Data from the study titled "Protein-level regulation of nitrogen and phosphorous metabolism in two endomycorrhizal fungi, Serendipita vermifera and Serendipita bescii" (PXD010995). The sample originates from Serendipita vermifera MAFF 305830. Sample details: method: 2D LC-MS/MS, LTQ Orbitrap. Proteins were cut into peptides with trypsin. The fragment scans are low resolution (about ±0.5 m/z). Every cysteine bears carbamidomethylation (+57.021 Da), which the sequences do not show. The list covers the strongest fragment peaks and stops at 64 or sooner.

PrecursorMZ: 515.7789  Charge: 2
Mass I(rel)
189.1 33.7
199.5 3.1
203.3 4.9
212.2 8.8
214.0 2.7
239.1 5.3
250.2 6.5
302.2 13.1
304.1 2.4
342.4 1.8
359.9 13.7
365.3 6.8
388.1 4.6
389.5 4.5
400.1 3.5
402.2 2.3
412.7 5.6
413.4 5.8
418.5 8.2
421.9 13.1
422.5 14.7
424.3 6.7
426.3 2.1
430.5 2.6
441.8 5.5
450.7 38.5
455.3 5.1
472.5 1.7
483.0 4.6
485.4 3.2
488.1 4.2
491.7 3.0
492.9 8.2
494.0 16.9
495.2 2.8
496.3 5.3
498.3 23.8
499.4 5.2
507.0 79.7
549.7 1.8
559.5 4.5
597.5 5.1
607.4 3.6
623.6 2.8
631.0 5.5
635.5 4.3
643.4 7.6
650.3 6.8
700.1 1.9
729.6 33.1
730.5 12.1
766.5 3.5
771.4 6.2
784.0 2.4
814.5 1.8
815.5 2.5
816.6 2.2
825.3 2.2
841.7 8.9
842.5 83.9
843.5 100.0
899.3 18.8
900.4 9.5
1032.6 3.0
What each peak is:
y2 189.1
b2 214.0
y3 302.2
b4 400.1
b8++ 421.9
b9++ 450.7
parent-H2O++ 507.0
b7 729.6
b8 842.5
b9 899.3
b9 isotope 900.4
Call: RGSVEEAIGI
Confidence in the match: 0.95
Modified residues: none
Monoisotopic mass: 1029.5455 Da
Precursor mass error: -2.2 ppm
Matched intensity: 46%
Protein: Phytase-like domain-containing protein (M408DRAFT_6128, A0A0C3BKR2)
Residues: 483-492
Species: Serendipita vermifera
Measured neutral mass: 1029.543 Da
Residues whose order the peaks leave open: R1-G2, S3-V4, E5-A7